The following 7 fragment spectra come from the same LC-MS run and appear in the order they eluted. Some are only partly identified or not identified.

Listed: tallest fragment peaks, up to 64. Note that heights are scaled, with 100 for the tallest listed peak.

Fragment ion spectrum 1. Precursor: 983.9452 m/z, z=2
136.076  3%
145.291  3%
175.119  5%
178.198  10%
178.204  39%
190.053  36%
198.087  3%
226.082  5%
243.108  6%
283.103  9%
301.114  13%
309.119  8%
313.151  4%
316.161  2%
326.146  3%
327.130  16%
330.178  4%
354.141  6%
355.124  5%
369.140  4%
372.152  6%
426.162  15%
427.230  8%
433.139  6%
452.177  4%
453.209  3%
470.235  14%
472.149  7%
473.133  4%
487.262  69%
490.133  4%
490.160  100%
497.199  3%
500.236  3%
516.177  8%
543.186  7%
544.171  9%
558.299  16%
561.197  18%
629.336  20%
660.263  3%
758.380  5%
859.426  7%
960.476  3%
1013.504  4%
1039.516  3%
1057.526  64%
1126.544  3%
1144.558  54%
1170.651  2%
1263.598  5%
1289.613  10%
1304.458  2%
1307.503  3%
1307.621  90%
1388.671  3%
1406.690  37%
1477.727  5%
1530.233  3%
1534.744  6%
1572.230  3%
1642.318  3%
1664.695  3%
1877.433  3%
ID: [Acetyl]-M[Oxidation]ENGAVYSPTTEAAPGTGR
Probability correct: 99%
Monoisotopic mass: 1965.8738 Da
Share of listed intensity explained: 81%
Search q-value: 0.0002
Protein: CKLF-like MARVEL transmembrane domain-containing protein 6 (Cmtm6, Q9CZ69)
Neutral mass: 1965.876 Da
Fragment matches:
imm. Y 136.076
y(1) 175.119
b(1) 190.053
internal NGA 243.108
internal ENG-H2O 283.103
internal ENG 301.114
internal PGTG 313.151
y(3)-NH3 316.161
b(3)-CH4SO 369.140
internal ENGA 372.152
b(4)-CH4SO 426.162
b(3) 433.139
y(5)-NH3 470.235
b(4)-H2O 472.149
b(4)-NH3 473.133
y(5) 487.262
b(4) 490.160
b(5)-CH4SO 497.199
internal PTTEA 500.236
b(5)-H2O 543.186
b(5)-NH3 544.171
y(6) 558.299
b(5) 561.197
y(7) 629.336
b(6) 660.263
y(8) 758.380
y(9) 859.426
y(10) 960.476
y(11)-H2O 1039.516
y(11) 1057.526
y(12)-H2O 1126.544
y(12) 1144.558
y(13)-H2O 1289.613
y(13) 1307.621
y(14)-H2O 1388.671
y(14) 1406.690
y(15) 1477.727
y(16) 1534.744

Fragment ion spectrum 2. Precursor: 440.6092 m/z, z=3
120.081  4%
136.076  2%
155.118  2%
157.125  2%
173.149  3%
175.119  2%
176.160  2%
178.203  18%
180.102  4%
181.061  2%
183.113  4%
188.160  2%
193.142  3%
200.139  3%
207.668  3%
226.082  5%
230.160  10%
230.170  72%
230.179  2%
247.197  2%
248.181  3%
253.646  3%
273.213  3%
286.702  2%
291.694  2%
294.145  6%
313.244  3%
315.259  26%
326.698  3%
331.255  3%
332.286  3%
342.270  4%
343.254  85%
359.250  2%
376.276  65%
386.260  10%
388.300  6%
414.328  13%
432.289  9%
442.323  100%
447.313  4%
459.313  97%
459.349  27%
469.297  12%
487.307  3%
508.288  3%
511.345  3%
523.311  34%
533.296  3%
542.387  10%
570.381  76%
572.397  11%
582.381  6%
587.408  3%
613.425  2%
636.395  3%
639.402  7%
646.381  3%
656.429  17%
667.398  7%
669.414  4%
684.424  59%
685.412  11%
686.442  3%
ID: [TMT6plex]-LVQNIM[Oxidation]K[TMT6plex]
Probability correct: 99%
Monoisotopic mass: 1318.8048 Da
Share of listed intensity explained: 75%
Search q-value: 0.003
Protein: Cysteine desulfurase (Nfs1, Q9Z1J3)
Neutral mass: 1318.806 Da
Fragment matches:
tag ion 230.170
y(2)-NH3^2 253.646
a(1) 315.259
b(1) 343.254
y(1)-NH3 359.250
y(1) 376.276
a(2) 414.328
b(2) 442.323
y(2)-CH4SO 459.313
y(2) 523.311
a(3) 542.387
b(3) 570.381
y(3)-CH4SO 572.397
y(3) 636.395
a(4) 656.429
b(4)-NH3 667.398
b(4) 684.424
y(4)-CH4SO 686.442

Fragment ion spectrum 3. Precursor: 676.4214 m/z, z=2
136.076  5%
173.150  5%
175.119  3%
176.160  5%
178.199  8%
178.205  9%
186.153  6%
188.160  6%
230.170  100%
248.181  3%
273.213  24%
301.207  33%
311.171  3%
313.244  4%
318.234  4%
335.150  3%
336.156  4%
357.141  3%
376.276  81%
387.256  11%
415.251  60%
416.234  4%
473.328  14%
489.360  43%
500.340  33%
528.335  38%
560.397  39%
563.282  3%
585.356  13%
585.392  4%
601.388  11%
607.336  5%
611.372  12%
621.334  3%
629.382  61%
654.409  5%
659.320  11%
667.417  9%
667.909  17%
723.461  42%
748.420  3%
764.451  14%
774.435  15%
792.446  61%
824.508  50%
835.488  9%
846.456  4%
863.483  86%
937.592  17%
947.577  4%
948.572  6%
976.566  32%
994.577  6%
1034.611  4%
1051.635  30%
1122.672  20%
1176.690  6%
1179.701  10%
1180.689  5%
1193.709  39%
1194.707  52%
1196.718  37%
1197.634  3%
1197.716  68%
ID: [TMT6plex]-ANLTYAIK[TMT6plex]
Probability correct: 99%
Monoisotopic mass: 1350.8277 Da
Share of listed intensity explained: 72%
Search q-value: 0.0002
Protein: Translation initiation factor eIF2B subunit alpha (Eif2b1, Q99LC8)
Neutral mass: 1350.828 Da
Fragment matches:
imm. Y 136.076
tag ion 230.170
a(1) 273.213
b(1) 301.207
internal TYA 336.156
y(1) 376.276
a(2) 387.256
b(2) 415.251
y(2) 489.360
a(3) 500.340
b(3) 528.335
y(3) 560.397
a(4) 601.388
b(4)-H2O 611.372
b(4) 629.382
p-H2O^2 667.417
p-NH3^2 667.909
y(4) 723.461
a(5) 764.451
b(5)-H2O 774.435
b(5) 792.446
y(5) 824.508
a(6) 835.488
b(6)-NH3 846.456
b(6) 863.483
y(6) 937.592
a(7) 948.572
b(7) 976.566
y(7)-NH3 1034.611
y(7) 1051.635

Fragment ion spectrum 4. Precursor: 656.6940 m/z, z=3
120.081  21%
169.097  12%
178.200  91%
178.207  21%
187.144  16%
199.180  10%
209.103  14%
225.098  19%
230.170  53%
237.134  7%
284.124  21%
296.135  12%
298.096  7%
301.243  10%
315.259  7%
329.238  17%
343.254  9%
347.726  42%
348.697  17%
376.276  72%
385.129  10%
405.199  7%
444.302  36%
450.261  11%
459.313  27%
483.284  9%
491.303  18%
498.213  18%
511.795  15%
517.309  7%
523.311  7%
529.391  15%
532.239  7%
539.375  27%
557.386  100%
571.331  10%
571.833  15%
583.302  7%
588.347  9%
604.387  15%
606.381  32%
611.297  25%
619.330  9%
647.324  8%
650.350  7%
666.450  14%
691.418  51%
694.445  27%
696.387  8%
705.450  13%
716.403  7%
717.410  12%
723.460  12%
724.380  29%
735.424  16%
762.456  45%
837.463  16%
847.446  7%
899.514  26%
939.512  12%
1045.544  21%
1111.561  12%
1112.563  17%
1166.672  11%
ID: [TMT6plex]-LTLHVGDGFEFM[Oxidation]K[TMT6plex]
Probability correct: 99%
Monoisotopic mass: 1967.0592 Da
Share of listed intensity explained: 44%
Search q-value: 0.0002
Protein: Spermidine synthase (Srm, Q64674)
Neutral mass: 1967.060 Da
Fragment matches:
imm. F 120.081
tag ion 230.170
a(1) 315.259
b(1) 343.254
b(4)^2 347.726
y(1) 376.276
b(2) 444.302
y(2)-CH4SO 459.313
b(7)^2 483.284
b(8)^2 511.795
y(2) 523.311
a(3) 529.391
b(3)-H2O 539.375
b(3) 557.386
y(3)-CH4SO 606.381
a(4) 666.450
b(4) 694.445
y(4)-CH4SO 735.424
y(6)-CH4SO 939.512
y(8)-CH4SO 1111.561
y(8)-CH4SO+i 1112.563

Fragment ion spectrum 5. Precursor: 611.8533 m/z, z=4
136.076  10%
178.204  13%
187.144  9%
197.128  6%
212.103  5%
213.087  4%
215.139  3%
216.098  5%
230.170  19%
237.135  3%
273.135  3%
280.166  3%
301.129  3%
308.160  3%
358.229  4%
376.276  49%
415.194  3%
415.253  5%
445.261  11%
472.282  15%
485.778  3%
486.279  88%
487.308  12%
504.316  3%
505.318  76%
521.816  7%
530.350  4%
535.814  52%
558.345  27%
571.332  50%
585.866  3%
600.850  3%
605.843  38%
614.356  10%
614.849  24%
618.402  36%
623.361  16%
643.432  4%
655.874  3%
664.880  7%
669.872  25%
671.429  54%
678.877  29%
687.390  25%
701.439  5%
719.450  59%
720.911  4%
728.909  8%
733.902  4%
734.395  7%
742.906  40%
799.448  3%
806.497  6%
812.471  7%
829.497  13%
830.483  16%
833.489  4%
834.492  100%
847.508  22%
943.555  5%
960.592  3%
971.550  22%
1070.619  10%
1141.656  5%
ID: [TMT6plex]-QSLIYHVASQQIQTLEK[TMT6plex]
Probability correct: 99%
Monoisotopic mass: 2443.3841 Da
Share of listed intensity explained: 89%
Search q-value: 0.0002
Protein: Glycine N-acyltransferase-like protein Keg1 (Keg1, Q9DCY0)
Neutral mass: 2443.384 Da
Fragment matches:
imm. Y 136.076
internal TL-CO 187.144
internal TL-H2O 197.128
internal TL 215.139
internal SQ 216.098
tag ion 230.170
internal HV 237.135
internal YH-CO 273.135
internal YH 301.129
b(1) 358.229
y(1) 376.276
internal ASQQ 415.194
y(5)-H2O^2 415.253
b(2) 445.261
y(6)-NH3^2 472.282
b(6)^2 486.279
y(2)-H2O 487.308
y(2) 505.318
a(3) 530.350
b(7)^2 535.814
b(3) 558.345
b(8)^2 571.332
b(9)-H2O^2 605.843
b(9)^2 614.849
y(3) 618.402
a(4) 643.432
b(10)-H2O^2 669.872
b(4) 671.429
b(10)^2 678.877
y(4)-H2O 701.439
y(4) 719.450
y(11)-NH3^2 728.909
b(11)-H2O^2 733.902
b(11)-NH3^2 734.395
b(11)^2 742.906
b(12)^2 799.448
a(5) 806.497
y(5)-H2O 829.497
y(5)-NH3 830.483
b(5) 834.492
y(5) 847.508
a(6) 943.555
y(6) 960.592
b(6) 971.550
b(7) 1070.619
b(8) 1141.656

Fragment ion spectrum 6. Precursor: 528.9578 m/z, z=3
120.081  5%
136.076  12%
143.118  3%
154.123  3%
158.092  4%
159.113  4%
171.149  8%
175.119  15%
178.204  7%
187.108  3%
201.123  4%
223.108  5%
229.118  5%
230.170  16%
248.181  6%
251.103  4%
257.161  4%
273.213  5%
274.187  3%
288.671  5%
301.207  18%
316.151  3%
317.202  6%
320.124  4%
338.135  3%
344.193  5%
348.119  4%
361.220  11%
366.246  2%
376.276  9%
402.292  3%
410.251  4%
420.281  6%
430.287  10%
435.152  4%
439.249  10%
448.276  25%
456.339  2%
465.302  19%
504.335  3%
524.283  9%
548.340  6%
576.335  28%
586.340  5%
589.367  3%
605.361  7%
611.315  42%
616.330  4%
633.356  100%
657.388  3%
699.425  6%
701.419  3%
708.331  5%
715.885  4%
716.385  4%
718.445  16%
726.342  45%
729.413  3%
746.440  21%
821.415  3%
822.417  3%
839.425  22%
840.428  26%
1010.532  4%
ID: [TMT6plex]-AFQGLLDSYSVR
Probability correct: 99%
Monoisotopic mass: 1583.8510 Da
Share of listed intensity explained: 74%
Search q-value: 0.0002
Protein: Nicotinate phosphoribosyltransferase (Naprt, Q8CC86)
Neutral mass: 1583.852 Da
Fragment matches:
imm. F 120.081
imm. Y 136.076
y(1)-NH3 158.092
internal SV-CO 159.113
y(1) 175.119
internal SV 187.108
internal LD-CO 201.123
internal SY-CO 223.108
internal LD 229.118
tag ion 230.170
internal SY 251.103
y(2)-NH3 257.161
a(1) 273.213
y(2) 274.187
b(1) 301.207
internal LDS 316.151
internal SYS-H2O 320.124
internal SYS 338.135
y(3)-NH3 344.193
y(3) 361.220
a(2) 420.281
b(2) 448.276
y(4) 524.283
a(3) 548.340
b(3) 576.335
a(4) 605.361
y(5) 611.315
b(4)-NH3 616.330
b(4) 633.356
y(6)-H2O 708.331
a(5) 718.445
y(6) 726.342
b(5)-NH3 729.413
b(5) 746.440
y(7)-H2O 821.415
y(7) 839.425

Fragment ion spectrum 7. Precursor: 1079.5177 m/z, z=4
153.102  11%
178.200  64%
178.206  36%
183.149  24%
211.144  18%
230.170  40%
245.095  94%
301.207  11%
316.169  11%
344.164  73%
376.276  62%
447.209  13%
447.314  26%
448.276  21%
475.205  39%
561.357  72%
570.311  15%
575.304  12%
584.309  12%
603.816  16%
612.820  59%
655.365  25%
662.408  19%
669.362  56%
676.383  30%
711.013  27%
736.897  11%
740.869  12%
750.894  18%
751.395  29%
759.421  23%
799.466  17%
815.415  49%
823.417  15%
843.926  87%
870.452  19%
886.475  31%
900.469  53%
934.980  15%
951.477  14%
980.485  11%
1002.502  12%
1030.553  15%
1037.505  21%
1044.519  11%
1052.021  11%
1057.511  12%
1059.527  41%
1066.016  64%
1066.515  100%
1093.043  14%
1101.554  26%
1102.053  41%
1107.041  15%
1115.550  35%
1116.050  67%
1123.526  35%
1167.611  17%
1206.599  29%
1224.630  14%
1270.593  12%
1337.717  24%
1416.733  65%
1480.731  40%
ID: [TMT6plex]-AFITHSGSHGIYEGIC[Carbamidomethyl]NGVPM[Oxidation]VMMPLFGDQM[Oxidation]DNAK[TMT6plex]
Probability correct: 35%
Alternatives: [TMT6plex]-AFITHSGSHGIYEGIC[Carbamidomethyl]NGVPMVM[Oxidation]MPLFGDQM[Oxidation]DNAK[TMT6plex] (prob. 35%); [TMT6plex]-AFITHSGSHGIYEGIC[Carbamidomethyl]NGVPMVMM[Oxidation]PLFGDQM[Oxidation]DNAK[TMT6plex] (prob. 30%)
Too few site-determining ions to place the modification firmly.
Neutral mass: 4314.042 Da
Fragment matches (first sequence):
internal PL-CO 183.149
internal PL 211.144
tag ion 230.170
internal PM[Oxidation] 245.095
b(1) 301.207
internal VPM[Oxidation] 344.164
y(1) 376.276
y(2) 447.314
b(2) 448.276
internal PM[Oxidation]VM 475.205
b(3) 561.357
b(9)-H2O^2 575.304
b(9)^2 584.309
b(10)-H2O^2 603.816
b(10)^2 612.820
b(4) 662.408
b(11)^2 669.362
y(4) 676.383
b(18)^3 711.013
y(11)^2 740.869
b(12)^2 750.894
b(12)^2+i 751.395
y(5)-CH4SO 759.421
b(5) 799.466
b(13)^2 815.415
y(5) 823.417
b(14)^2 843.926
b(15)^2 900.469
y(6) 951.477
b(16)^2 980.485
y(7)-CH4SO 1002.502
b(8) 1030.553
b(17)^2 1037.505
b(18)-NH3^2 1057.511
y(8)-CH4SO 1059.527
b(18)^2 1066.016
b(18)^2+i 1066.515
b(19)-NH3^2 1107.041
b(19)^2 1115.550
b(19)^2+i 1116.050
y(8) 1123.526
b(9) 1167.611
y(9)-CH4SO 1206.599
b(10) 1224.630
y(9) 1270.593
b(11) 1337.717
y(11)-CH4SO 1416.733
y(11) 1480.731

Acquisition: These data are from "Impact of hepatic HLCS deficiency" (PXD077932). Source species: Mus musculus. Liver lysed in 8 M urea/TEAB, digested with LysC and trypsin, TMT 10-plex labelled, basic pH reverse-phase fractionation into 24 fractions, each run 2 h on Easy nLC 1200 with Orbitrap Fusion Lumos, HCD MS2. The sample: run type: fraction series; material: liver; genotype: Hlcs floxed; time: 24 h fasted; tmt mix: eGFP-injected control and iCre-injected Hlcs liver knockout; fraction: 11. The digest was prepared with trypsin. Acquired on Orbitrap Fusion Lumos with HCD.